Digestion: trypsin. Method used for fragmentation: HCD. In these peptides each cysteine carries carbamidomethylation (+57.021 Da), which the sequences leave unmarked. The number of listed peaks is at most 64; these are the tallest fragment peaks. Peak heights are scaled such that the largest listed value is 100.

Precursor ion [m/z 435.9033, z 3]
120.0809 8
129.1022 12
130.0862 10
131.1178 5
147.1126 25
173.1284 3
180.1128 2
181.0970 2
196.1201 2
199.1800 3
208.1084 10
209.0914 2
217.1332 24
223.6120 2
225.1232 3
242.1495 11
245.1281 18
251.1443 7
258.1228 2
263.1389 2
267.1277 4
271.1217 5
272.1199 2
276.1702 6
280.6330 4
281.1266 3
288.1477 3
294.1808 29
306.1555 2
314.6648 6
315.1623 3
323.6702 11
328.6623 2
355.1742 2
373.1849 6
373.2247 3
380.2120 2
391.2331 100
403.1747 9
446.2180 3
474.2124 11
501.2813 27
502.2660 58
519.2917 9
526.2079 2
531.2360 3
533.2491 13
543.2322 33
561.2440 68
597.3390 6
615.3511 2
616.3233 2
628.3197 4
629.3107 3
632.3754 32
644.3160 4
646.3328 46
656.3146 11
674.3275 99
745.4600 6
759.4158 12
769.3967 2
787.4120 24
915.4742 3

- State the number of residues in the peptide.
  11 amino acid residues.

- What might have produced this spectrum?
  MRDASLLQPFK
P(correct): 99%
Next best: none in contention

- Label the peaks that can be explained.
  391.2331 -> y_3; 674.3275 -> b_6; 561.2440 -> b_5; 502.2660 -> y_4-NH3; 646.3328 -> a_6; 543.2322 -> b_5-H2O; 632.3754 -> y_5; 294.1808 -> y_2; 501.2813 -> y_4-H2O; 147.1126 -> y_1; 787.4120 -> b_7; 217.1332 -> int(PF-CO); 245.1281 -> int(PF); 533.2491 -> a_5; 129.1022 -> y_1-H2O; 759.4158 -> a_7; 474.2124 -> b_4; 242.1495 -> int(LQ); 656.3146 -> b_6-H2O; 130.0862 -> y_1-NH3; 403.1747 -> b_3; 519.2917 -> y_4; 120.0809 -> imm. F; 276.1702 -> y_2-H2O; 373.1849 -> int(QPF); 745.4600 -> y_6; 271.1217 -> b_2-NH3; 915.4742 -> b_8; 373.2247 -> y_3-H2O; 446.2180 -> a_4; 281.1266 -> b_5(2+); 288.1477 -> b_2; 196.1201 -> y_3(2+); 328.6623 -> b_6-H2O(2+); 615.3511 -> y_5-NH3; 272.1199 -> b_5-H2O(2+); 769.3967 -> b_7-H2O